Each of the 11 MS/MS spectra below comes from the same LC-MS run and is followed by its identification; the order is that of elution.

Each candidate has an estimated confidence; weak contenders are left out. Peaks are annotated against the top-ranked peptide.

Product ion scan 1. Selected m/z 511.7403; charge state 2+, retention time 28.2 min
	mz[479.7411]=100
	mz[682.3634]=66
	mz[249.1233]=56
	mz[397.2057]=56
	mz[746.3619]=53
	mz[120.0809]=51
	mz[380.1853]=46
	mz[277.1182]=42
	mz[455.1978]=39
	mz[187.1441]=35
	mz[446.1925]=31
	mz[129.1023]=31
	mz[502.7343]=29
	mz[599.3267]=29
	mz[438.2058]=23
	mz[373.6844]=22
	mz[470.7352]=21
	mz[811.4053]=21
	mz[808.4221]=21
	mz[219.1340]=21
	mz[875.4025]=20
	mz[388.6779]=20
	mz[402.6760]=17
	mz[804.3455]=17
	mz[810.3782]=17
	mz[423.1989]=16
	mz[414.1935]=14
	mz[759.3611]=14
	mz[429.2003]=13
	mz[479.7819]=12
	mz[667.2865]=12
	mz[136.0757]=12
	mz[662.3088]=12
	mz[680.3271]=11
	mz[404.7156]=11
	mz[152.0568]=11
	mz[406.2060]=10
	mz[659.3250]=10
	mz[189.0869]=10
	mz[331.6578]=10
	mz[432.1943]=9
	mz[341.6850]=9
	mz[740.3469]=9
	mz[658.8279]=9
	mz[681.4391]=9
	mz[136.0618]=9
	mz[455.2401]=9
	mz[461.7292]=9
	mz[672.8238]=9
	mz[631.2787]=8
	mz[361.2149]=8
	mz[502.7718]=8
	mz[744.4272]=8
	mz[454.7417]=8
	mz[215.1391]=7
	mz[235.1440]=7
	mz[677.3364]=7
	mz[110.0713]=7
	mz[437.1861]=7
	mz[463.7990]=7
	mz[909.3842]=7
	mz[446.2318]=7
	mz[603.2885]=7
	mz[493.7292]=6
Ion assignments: y2 at 219.1340; y5 at 599.3267; y6 at 746.3619; y6++ at 373.6844; y7 at 875.4025; y7++ at 438.2058; b2 at 277.1182; b5 at 667.2865; b6 at 804.3455; b6++ at 402.6760; b7++ at 446.1925; y6-CH4SO at 682.3634; y6-CH4SO++ at 341.6850; y7-CH4SO at 811.4053; y7-CH4SO++ at 406.2060; y7-H2O++ at 429.2003; b5-CH4SO at 603.2885; b6-CH4SO at 740.3469; b7-H2O++ at 437.1861; a2 at 249.1233; precursor-CH4SO++ at 479.7411; precursor-H2O++ at 502.7343; H immonium at 110.0713; F immonium at 120.0809
Suggested sequence: FEM(ox)SRHSL [99%]
Order taken from the database: S4-R5

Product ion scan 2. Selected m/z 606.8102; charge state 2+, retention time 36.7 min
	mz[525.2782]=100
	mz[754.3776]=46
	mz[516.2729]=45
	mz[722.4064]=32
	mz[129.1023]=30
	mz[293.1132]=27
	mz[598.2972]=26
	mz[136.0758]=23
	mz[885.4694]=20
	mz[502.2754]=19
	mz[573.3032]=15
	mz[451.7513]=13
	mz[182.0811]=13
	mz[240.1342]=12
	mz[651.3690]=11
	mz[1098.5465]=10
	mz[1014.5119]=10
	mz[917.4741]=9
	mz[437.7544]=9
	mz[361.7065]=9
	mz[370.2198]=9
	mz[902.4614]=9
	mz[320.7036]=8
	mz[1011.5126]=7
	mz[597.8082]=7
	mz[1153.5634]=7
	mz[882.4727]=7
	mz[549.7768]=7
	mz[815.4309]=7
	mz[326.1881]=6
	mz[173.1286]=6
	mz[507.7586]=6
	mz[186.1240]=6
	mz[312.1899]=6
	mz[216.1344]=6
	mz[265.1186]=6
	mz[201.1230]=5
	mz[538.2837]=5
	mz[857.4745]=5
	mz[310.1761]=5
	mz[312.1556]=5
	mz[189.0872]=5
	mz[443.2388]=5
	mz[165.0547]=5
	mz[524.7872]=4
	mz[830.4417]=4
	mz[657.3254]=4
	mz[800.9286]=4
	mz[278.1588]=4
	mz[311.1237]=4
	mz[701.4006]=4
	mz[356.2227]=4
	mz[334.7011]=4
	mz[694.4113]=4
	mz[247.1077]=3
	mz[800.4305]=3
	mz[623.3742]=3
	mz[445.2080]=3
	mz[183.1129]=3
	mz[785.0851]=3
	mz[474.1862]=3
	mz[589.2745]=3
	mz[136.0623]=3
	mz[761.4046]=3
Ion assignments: y1 at 182.0811; y2 at 311.1237; y3 at 474.1862; b4++ at 278.1588; b5++ at 334.7011; b6++ at 370.2198; b7++ at 451.7513; b8++ at 516.2729; y2-H2O at 293.1132; b4-NH3 at 538.2837; b5-NH3 at 651.3690; b5-NH3++ at 326.1881; b6-NH3 at 722.4064; b6-NH3++ at 361.7065; b7-NH3 at 885.4694; b7-NH3++ at 443.2388; b8-NH3 at 1014.5119; b8-NH3++ at 507.7586; precursor-H2O++ at 597.8082; precursor-NH3++ at 598.2972; Y immonium at 136.0758
Suggested sequence: RRQNIAYEY [99%]
Order taken from the database: R1-N4
Probable second peptide in the scan: LSEKPPYSKY/2 at m/z 606.32, with b2 at 201.1230; y2 at 310.1761; y5 at 657.3254; y6 at 754.3776; b7 at 815.4309; y7 at 882.4727; b8 at 902.4614; y8 at 1011.5126; y9 at 1098.5465

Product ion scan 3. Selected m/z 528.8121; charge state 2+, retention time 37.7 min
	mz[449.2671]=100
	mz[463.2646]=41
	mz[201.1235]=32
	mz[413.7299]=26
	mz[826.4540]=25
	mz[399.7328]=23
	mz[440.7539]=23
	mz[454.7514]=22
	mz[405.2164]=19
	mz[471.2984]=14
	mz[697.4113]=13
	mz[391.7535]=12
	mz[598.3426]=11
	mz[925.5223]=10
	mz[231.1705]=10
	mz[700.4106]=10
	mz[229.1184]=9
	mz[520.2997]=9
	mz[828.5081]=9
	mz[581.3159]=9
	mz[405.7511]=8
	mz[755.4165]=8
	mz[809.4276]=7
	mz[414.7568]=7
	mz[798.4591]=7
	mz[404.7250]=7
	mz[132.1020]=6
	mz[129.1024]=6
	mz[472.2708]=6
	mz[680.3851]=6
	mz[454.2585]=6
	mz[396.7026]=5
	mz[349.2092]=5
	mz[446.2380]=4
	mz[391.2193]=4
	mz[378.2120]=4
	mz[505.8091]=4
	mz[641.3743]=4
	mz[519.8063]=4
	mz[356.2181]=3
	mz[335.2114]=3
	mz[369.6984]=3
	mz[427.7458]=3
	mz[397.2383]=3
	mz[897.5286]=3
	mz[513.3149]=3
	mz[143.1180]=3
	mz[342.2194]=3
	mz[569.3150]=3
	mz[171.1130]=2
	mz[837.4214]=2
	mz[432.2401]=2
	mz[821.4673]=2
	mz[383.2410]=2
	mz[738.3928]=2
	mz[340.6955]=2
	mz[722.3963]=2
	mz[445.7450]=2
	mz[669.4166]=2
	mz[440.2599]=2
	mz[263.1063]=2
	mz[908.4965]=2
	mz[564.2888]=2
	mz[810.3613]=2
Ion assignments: y1 at 132.1020; y2 at 231.1705; y6 at 700.4106; y7 at 828.5081; y7++ at 414.7568; y8++ at 471.2984; b2 at 229.1184; b4 at 513.3149; b5 at 641.3743; b6 at 755.4165; b6++ at 378.2120; b7 at 826.4540; b7++ at 413.7299; b8 at 925.5223; b8++ at 463.2646; b6-NH3 at 738.3928; b6-NH3++ at 369.6984; b7-NH3 at 809.4276; b7-H2O++ at 404.7250; b7-NH3++ at 405.2164; b8-NH3 at 908.4965; b8-H2O++ at 454.2585; b8-NH3++ at 454.7514; a2 at 201.1235; a7 at 798.4591; a8 at 897.5286; precursor-H2O++ at 519.8063; precursor-NH3++ at 520.2997; internal AV-CO at 143.1180; internal AV at 171.1130
Suggested sequence: DLKRQNAVL [99%]
Order taken from the database: none

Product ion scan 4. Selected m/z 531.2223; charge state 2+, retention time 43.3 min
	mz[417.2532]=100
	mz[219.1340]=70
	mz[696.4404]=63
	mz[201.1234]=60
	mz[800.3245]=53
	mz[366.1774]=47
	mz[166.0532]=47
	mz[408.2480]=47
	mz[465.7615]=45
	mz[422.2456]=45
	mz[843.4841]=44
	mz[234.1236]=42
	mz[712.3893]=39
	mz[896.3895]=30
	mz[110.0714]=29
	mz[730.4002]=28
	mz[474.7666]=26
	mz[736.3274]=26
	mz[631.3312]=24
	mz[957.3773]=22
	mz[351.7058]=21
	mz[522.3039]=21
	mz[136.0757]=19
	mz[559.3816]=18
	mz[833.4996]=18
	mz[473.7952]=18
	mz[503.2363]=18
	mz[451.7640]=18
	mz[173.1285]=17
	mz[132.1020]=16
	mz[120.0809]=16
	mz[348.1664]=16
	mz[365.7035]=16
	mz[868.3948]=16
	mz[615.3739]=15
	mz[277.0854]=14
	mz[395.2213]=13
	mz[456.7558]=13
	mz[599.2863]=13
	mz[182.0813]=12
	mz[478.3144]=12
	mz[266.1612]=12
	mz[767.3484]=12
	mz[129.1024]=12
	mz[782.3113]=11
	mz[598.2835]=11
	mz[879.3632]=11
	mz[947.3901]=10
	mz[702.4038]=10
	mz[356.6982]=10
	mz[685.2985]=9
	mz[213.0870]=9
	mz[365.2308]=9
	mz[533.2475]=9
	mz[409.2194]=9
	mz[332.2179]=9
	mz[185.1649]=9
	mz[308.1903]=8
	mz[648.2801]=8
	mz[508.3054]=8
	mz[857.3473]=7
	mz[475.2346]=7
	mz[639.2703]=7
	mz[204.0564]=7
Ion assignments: y1 at 166.0532; y5 at 685.2985; y6 at 800.3245; y7 at 947.3901; b4 at 533.2475; b6 at 767.3484; b7 at 896.3895; y2-H2O at 277.0854; y6-CH4SO at 736.3274; y6-H2O at 782.3113; b7-NH3 at 879.3632; a2 at 234.1236; a7 at 868.3948; F immonium at 120.0809
Suggested sequence: NFDRFSEM(ox) [99%]
Order taken from the database: F5-S6
Probable second peptide in the scan: DIHHKVLSL/2 at m/z 531.31, with y1 at 132.1020; y2 at 219.1340; y3 at 332.2179; b3 at 366.1774; b4 at 503.2363; y5 at 559.3816; b5 at 631.3312; y6 at 696.4404; b6 at 730.4002; y7 at 833.4996; b7 at 843.4841

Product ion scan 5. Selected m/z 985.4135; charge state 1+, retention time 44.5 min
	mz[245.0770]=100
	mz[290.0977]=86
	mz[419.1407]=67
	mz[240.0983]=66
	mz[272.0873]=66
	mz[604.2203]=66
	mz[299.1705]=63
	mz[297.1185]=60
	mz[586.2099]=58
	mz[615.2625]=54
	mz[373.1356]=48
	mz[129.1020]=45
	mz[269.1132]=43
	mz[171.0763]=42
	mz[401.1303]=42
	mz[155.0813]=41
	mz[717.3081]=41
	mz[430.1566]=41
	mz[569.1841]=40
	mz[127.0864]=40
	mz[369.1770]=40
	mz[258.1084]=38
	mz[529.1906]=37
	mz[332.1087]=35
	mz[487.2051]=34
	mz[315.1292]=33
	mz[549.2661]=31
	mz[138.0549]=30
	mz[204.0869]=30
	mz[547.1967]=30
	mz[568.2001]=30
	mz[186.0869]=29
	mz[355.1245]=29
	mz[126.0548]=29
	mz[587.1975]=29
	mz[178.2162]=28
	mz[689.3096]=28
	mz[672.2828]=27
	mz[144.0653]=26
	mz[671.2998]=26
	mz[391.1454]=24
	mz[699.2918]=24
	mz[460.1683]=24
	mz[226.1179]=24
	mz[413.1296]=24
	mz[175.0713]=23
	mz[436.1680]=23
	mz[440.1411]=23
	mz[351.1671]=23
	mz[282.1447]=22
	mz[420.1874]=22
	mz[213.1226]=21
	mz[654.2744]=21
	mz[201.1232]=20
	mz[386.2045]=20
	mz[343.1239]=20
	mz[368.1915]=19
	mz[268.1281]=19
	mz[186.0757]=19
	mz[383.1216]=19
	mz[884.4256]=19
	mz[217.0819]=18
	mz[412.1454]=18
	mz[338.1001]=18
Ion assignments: y2 at 269.1132; b2 at 175.0713; b3 at 290.0977; b4 at 419.1407; b5 at 547.1967; b6 at 604.2203; b7 at 717.3081; y5-H2O at 549.2661; b4-H2O at 401.1303; b5-H2O at 529.1906; b6-H2O at 586.2099; b6-NH3 at 587.1975; b7-H2O at 699.2918; a4 at 391.1454; a7 at 689.3096; internal EQG-H2O at 297.1185; internal QGL at 299.1705; internal EQG at 315.1292; internal SDE at 332.1087; internal DEQ-H2O at 355.1245; internal DEQ at 373.1356; internal QGLS at 386.2045; internal DEQG at 430.1566; internal SDEQ at 460.1683
Suggested sequence: SSDEQGLSY [99%]
Order taken from the database: S8-Y9

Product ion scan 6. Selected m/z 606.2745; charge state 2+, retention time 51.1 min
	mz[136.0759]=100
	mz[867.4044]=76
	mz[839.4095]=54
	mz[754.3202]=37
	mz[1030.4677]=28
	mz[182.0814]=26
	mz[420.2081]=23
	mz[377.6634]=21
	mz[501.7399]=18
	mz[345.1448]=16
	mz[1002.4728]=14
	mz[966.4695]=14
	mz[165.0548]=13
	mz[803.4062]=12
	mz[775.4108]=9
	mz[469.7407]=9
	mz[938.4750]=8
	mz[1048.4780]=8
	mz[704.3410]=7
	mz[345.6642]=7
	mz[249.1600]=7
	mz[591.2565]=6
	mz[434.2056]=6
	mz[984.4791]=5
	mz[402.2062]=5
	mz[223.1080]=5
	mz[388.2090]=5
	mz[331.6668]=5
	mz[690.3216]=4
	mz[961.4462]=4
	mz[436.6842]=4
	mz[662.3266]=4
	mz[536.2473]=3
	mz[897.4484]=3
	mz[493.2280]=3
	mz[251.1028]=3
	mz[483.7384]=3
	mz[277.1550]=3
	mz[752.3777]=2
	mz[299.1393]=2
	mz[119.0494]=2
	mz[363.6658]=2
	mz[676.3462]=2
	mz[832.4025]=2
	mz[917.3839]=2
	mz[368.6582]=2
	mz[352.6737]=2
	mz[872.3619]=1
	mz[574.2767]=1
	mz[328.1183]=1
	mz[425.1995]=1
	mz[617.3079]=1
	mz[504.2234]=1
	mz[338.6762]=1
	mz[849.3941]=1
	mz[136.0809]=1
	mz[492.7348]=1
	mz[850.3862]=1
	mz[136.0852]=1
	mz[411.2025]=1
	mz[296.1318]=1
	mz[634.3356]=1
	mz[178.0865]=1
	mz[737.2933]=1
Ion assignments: y1 at 182.0814; y2 at 345.1448; y6 at 832.4025; y7 at 961.4462; y8 at 1048.4780; b2 at 251.1028; b4 at 536.2473; b6 at 754.3202; b6++ at 377.6634; b7 at 867.4044; b7++ at 434.2056; b8 at 1030.4677; y7-CH4SO at 897.4484; y8-CH4SO at 984.4791; b6-CH4SO at 690.3216; b6-NH3 at 737.2933; b6-H2O++ at 368.6582; b7-CH4SO at 803.4062; b7-H2O at 849.3941; b7-H2O++ at 425.1995; b8-CH4SO at 966.4695; a2 at 223.1080; a7 at 839.4095; a8 at 1002.4728; precursor-CH4SO++ at 574.2767; internal LY-CO at 249.1600; internal LY at 277.1550; internal ERAM(ox) at 504.2234; Y immonium at 136.0759
Suggested sequence: YSERAM(ox)LYY [99%]
Order taken from the database: A5-M6

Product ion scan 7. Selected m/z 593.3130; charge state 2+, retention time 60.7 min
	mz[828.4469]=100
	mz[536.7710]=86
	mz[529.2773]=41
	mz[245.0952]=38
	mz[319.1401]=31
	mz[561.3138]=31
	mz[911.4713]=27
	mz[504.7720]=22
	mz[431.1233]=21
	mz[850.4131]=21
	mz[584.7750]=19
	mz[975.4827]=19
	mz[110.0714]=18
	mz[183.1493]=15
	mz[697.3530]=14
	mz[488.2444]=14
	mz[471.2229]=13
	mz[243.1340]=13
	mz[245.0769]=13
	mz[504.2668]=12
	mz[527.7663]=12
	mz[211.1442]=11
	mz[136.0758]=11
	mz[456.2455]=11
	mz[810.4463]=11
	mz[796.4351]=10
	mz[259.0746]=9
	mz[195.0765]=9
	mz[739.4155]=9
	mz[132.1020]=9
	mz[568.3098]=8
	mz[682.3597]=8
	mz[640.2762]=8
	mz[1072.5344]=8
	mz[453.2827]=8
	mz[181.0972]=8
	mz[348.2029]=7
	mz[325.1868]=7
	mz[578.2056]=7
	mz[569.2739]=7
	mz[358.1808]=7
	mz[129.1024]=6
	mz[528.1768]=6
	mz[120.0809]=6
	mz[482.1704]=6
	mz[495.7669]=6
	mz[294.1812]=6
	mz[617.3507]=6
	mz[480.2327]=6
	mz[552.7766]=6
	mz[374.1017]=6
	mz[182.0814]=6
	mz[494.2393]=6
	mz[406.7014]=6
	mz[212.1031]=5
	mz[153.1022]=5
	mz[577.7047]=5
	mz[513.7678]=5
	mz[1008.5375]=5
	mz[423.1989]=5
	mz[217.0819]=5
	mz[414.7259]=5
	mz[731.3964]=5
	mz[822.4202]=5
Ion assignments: y1 at 132.1020; y4 at 504.2668; y5 at 617.3507; y6 at 731.3964; y7 at 828.4469; y7++ at 414.7259; y8 at 975.4827; y8++ at 488.2444; y9 at 1072.5344; y9++ at 536.7710; b2 at 211.1442; b3 at 358.1808; b5 at 569.2739; b6 at 682.3597; b9++ at 527.7663; y2-H2O at 243.1340; y8-CH4SO++ at 456.2455; y9-CH4SO at 1008.5375; y9-CH4SO++ at 504.7720; b3-CH4SO at 294.1812; a2 at 183.1493; precursor-CH4SO++ at 561.3138; internal PNL at 325.1868; internal PNLK at 453.2827; internal PNLKD at 568.3098; internal PNLKDE at 697.3530
Suggested sequence: LPM(ox)PNLKDEL [99%]
Order taken from the database: K7-E9

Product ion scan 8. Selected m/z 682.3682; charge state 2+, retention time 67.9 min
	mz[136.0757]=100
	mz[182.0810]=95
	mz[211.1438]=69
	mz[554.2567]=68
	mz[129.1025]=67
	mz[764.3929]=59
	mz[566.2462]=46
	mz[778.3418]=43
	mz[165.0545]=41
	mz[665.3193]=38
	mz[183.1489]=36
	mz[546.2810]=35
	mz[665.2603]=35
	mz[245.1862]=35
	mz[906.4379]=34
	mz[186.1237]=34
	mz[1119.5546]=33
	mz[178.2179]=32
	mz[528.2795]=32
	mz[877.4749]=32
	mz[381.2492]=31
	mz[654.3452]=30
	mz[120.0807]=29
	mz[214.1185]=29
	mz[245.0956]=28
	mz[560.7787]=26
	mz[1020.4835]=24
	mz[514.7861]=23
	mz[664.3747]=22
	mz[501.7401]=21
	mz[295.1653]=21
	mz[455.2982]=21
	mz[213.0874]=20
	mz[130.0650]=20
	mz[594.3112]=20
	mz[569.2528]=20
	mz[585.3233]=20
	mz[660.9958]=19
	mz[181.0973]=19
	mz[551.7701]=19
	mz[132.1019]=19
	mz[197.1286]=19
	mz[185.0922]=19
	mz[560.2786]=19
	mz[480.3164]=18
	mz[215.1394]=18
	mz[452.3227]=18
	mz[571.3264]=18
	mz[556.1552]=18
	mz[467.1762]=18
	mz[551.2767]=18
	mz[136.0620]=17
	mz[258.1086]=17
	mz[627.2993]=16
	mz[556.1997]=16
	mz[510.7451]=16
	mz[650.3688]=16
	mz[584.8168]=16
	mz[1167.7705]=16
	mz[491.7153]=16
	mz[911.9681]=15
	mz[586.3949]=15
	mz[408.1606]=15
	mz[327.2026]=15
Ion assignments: y1 at 132.1019; y2 at 245.1862; y5 at 586.3949; b2 at 245.0956; b3 at 408.1606; b5 at 665.2603; b6 at 778.3418; b7 at 906.4379; b8 at 1020.4835; b8++ at 510.7451; b9 at 1119.5546; b9++ at 560.2786; b2-CH4SO at 181.0973; b8-H2O++ at 501.7401; b9-H2O++ at 551.2767; b9-NH3++ at 551.7701; precursor-CH4SO++ at 650.3688; internal NVI at 327.2026; internal IKNV at 455.2982; Y immonium at 136.0757
Suggested sequence: M(ox)PYQEIKNVIL [99%]
Order taken from the database: M1-P2, Q4-E5

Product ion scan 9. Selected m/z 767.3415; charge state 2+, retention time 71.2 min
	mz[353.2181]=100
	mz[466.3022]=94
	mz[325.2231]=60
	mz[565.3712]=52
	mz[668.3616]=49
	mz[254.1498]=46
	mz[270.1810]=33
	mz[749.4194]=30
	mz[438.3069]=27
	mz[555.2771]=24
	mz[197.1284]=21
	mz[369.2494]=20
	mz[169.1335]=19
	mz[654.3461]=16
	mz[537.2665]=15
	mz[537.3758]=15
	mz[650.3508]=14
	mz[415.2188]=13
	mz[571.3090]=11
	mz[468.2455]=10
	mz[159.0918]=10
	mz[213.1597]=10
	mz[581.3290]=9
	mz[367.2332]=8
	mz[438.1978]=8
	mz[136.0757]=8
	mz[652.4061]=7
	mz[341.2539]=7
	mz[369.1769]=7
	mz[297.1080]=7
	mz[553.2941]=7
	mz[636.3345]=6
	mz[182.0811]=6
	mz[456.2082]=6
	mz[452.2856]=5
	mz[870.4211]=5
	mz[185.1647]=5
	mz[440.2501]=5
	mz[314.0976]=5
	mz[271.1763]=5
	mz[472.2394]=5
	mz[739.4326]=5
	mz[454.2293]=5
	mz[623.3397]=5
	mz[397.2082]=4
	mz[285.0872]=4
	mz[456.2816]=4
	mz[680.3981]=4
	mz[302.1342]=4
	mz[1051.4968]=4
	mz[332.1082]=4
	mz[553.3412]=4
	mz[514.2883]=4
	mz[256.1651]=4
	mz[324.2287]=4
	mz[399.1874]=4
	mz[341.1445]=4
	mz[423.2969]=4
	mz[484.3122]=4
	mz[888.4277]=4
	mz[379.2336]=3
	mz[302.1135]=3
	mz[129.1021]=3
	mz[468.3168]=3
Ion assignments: y1 at 182.0811; y2 at 297.1080; b3 at 332.1082; b8 at 888.4277; b9 at 1051.4968; b3-H2O at 314.0976; b8-H2O at 870.4211; Y immonium at 136.0757; W immonium at 159.0918
Suggested sequence: DSELEKSVYWDY [90%]
Order taken from the database: D1-E3, L4-V8

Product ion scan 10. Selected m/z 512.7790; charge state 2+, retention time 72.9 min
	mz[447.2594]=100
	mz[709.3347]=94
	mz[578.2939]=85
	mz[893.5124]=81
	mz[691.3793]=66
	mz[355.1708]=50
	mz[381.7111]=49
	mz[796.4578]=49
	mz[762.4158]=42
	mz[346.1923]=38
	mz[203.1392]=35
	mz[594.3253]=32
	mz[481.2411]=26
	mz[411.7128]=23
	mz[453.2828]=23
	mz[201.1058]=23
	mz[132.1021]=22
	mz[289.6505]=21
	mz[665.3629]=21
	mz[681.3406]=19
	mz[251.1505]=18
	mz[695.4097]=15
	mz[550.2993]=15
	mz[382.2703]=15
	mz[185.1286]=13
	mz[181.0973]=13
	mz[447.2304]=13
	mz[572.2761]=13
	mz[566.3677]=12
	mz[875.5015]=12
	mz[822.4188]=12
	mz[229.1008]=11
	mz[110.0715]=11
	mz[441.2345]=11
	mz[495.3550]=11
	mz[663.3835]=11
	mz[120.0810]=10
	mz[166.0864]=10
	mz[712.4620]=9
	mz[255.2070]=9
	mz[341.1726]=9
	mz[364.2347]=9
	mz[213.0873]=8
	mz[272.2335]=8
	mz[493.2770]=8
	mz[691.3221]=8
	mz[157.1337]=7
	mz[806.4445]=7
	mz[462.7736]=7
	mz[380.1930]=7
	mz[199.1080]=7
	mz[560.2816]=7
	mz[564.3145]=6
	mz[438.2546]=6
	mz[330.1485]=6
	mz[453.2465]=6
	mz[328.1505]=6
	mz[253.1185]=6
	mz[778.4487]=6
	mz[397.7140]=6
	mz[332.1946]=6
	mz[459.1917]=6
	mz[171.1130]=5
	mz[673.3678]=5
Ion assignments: y1 at 132.1021; y2 at 203.1392; y4 at 453.2828; y5 at 566.3677; y6 at 695.4097; y7 at 796.4578; y8 at 893.5124; y8++ at 447.2594; b2 at 229.1008; b3 at 330.1485; b4 at 459.1917; b5 at 572.2761; b6 at 709.3347; b6++ at 355.1708; b7 at 822.4188; b7++ at 411.7128; b8++ at 447.2304; y2-H2O at 185.1286; y7-H2O at 778.4487; y8-H2O at 875.5015; y8-H2O++ at 438.2546; b6-H2O at 691.3221; a2 at 201.1058; a6 at 681.3406; internal PT-CO at 171.1130; internal PT-H2O at 181.0973; internal PT at 199.1080; internal LH at 251.1505; internal PTE at 328.1505; internal LHI at 364.2347; internal ELH at 380.1930; internal PTEL at 441.2345; internal TELH at 481.2411; internal ELHI at 493.2770; internal PTELH at 578.2939; internal PTELHI at 691.3793; H immonium at 110.0715
Suggested sequence: MPTELHIAL [99%]
Order taken from the database: none

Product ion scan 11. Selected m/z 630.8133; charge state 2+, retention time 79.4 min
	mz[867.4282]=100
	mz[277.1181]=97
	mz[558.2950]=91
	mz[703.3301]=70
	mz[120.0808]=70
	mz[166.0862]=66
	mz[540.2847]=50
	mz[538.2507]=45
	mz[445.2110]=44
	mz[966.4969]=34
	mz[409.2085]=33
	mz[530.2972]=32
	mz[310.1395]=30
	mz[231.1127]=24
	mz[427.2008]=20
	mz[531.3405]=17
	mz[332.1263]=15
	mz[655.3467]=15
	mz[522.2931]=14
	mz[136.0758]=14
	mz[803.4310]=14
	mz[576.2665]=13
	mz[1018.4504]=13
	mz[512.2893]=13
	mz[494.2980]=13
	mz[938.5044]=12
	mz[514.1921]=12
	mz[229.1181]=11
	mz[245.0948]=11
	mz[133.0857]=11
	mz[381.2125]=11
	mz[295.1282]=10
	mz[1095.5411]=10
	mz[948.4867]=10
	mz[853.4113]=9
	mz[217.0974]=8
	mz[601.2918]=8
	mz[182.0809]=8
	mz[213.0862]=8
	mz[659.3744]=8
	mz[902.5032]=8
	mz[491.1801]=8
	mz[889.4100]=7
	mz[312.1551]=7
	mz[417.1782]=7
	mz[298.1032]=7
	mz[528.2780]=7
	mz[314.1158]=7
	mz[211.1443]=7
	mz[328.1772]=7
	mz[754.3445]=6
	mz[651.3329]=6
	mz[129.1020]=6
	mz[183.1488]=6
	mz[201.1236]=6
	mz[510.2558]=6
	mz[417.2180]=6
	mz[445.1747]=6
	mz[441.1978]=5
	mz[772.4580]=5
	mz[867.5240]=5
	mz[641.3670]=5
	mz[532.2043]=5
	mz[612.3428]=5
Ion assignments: y1 at 166.0862; y2 at 295.1282; y6 at 703.3301; b2 at 211.1443; b4 at 445.2110; b5 at 558.2950; b6 at 655.3467; b8 at 867.4282; b9 at 966.4969; b10 at 1095.5411; y2-H2O at 277.1181; b4-CH4SO at 381.2125; b4-H2O at 427.2008; b5-CH4SO at 494.2980; b5-H2O at 540.2847; b8-CH4SO at 803.4310; b9-CH4SO at 902.5032; b9-H2O at 948.4867; a2 at 183.1488; a4 at 417.2180; a5 at 530.2972; a9 at 938.5044; internal SL at 201.1236; internal PD at 213.0862; internal VE at 229.1181; internal PM(ox) at 245.0948; internal PPD at 310.1395; internal PDV at 312.1551; internal PM(ox)S-H2O at 314.1158; internal PM(ox)S at 332.1263; internal PPDV at 409.2085; internal PDVE at 441.1978; internal PPDVE at 538.2507; F immonium at 120.0808
Suggested sequence: IPM(ox)SLPPDVEF [99%]
Order taken from the database: I1-P2, M3-S4, P7-D8

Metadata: Species of origin: Homo sapiens. The study maps HLA class I peptides presented by primary hepatocytes isolated from liver tissue of patients with HBV infection and/or hepatocellular carcinoma, to find HBV-derived and tumour-associated antigen peptides for immunotherapy. Hepatocytes from tumour-free and tumour tissues were isolated without perfusion, HLA-I complexes were immunoprecipitated, and the eluted peptides were identified by LC-MS/MS. The sample: extract: HLA-I bound peptides (immunoprecipitation). There was no protease digestion in this experiment. Mass spectrometer: Orbitrap Fusion Lumos. Fragmentation method: HCD.